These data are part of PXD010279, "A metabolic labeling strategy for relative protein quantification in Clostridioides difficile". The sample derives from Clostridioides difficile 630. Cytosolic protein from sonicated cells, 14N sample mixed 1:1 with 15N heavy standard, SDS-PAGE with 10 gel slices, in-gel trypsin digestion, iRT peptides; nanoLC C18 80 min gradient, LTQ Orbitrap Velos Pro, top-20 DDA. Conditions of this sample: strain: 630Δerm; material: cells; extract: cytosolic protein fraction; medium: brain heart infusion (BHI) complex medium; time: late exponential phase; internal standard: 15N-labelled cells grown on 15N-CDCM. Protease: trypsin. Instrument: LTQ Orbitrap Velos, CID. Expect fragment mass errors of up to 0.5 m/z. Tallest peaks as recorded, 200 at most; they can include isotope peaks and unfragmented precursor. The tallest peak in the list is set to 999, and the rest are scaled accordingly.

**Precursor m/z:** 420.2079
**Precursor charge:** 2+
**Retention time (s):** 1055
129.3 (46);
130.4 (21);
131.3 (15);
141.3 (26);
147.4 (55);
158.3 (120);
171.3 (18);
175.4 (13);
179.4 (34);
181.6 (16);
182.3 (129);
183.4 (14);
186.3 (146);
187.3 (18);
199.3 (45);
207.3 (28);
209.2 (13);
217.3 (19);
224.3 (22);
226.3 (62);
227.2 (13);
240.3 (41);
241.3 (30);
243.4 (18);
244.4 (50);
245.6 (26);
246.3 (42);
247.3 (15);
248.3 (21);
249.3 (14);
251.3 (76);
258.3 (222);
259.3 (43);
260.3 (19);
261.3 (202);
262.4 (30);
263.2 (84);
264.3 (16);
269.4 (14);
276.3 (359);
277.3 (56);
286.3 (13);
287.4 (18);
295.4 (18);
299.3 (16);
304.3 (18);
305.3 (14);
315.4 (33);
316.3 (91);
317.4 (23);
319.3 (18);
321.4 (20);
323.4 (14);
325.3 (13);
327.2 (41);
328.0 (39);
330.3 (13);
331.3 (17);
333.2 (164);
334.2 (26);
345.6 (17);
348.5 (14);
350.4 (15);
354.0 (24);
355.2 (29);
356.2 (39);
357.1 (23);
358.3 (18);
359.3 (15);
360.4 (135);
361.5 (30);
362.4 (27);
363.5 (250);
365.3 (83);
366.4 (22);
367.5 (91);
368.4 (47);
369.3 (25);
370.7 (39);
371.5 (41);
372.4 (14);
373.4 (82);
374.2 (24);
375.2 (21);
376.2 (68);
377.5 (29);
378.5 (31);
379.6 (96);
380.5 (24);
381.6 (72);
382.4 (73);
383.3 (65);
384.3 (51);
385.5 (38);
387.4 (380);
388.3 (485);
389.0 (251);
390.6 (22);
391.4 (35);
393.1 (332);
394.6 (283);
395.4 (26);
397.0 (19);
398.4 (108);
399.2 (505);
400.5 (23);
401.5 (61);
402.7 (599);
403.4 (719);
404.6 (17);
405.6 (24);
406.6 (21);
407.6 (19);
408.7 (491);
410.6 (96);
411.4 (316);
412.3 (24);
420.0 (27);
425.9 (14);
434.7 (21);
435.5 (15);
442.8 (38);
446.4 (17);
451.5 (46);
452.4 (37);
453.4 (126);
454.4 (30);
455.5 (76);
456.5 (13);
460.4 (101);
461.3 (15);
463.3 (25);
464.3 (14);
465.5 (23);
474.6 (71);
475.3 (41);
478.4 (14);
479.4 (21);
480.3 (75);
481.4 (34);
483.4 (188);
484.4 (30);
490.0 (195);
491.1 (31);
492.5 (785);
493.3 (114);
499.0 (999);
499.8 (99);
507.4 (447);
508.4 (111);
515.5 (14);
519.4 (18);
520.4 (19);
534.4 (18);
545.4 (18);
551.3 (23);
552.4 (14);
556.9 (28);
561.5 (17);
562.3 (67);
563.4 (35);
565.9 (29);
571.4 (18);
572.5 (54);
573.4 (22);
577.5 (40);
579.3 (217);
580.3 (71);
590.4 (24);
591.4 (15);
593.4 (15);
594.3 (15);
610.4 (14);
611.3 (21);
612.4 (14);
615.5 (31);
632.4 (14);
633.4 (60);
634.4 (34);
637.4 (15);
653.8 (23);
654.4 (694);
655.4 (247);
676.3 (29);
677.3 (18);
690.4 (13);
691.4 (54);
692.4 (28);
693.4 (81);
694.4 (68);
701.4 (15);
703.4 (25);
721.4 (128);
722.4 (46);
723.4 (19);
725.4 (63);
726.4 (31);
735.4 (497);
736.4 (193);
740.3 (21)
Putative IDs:
- NAM[Oxidation]FVNK	0.99
Modified residues: oxidation on M3
Monoisotopic mass: 838.4007 Da
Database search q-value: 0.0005
Observed mass: 838.401 Da
Peak annotations: y2 at 261.3, y4 at 507.4, y5 at 654.4, y6 at 725.4, y6 2+ at 363.5, b3 at 333.2, b4 at 480.3, b5 at 579.3, b6 at 693.4, b5-NH3 at 562.3, b6-NH3 at 676.3, precursor-H2O 2+ at 411.4, y4 iso1 at 508.4, b5 iso1 at 580.3, y5 iso1 at 655.4, y6 iso1 at 726.4